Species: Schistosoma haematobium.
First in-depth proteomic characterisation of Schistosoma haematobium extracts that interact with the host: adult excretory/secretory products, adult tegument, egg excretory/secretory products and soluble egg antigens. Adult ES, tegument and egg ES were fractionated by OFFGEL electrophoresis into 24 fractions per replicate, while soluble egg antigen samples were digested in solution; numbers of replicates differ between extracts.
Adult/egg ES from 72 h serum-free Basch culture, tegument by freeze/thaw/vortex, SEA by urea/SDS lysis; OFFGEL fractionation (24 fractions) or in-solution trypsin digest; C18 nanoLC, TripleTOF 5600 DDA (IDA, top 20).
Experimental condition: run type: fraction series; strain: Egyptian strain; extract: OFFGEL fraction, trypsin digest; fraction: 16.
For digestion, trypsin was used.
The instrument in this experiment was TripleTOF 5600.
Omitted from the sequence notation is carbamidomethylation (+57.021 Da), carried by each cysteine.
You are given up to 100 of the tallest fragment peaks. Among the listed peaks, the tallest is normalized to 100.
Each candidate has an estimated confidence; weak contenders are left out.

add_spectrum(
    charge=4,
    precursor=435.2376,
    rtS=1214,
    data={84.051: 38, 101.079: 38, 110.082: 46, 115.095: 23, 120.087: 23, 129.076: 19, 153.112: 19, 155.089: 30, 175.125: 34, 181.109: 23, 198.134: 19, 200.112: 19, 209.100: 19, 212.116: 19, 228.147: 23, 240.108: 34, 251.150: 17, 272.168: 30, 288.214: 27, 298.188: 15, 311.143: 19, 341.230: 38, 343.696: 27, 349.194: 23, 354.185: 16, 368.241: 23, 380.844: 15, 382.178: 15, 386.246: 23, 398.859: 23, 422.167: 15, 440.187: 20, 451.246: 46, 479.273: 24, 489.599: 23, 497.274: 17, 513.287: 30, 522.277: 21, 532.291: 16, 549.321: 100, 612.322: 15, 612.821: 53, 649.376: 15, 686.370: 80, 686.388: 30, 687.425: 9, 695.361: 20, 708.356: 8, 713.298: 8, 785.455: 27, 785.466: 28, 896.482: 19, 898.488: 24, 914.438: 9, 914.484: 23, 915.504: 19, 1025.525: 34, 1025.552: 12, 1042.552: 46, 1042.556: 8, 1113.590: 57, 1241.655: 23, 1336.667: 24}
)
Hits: {"VATPQQAQEVHNFLR": "99%"}
Modified residues: none; Monoisotopic mass: 1736.8958 Da; Precursor error: +14.6 ppm; Explained intensity: 44%; Bonds covered: 10 of 14; Source protein: Triosephosphate isomerase (TPI1_1, A5A6F9); Protein's organism: Schistosoma haematobium; Observed mass: 1736.921 Da; Stretches of unproven order: V1-T3, P4-Q5, N12-F13
Marked peaks:
m/z 549.321: y4
m/z 686.370: y5
m/z 1113.590: y9
m/z 612.821: y10-NH3++
m/z 1042.552: y8
m/z 175.125: y1
m/z 1025.525: y8-NH3
m/z 272.168: b3
m/z 513.287: y8-NH3++
m/z 785.455: y6
m/z 288.214: y2
m/z 343.696: y5++
m/z 479.273: b5-H2O
m/z 489.599: y12+++
m/z 914.484: y7
m/z 1241.655: y10
m/z 896.482: y7-H2O
m/z 497.274: b5
m/z 354.185: internal-PQQ
m/z 532.291: y4-NH3
m/z 612.322: y10-H2O++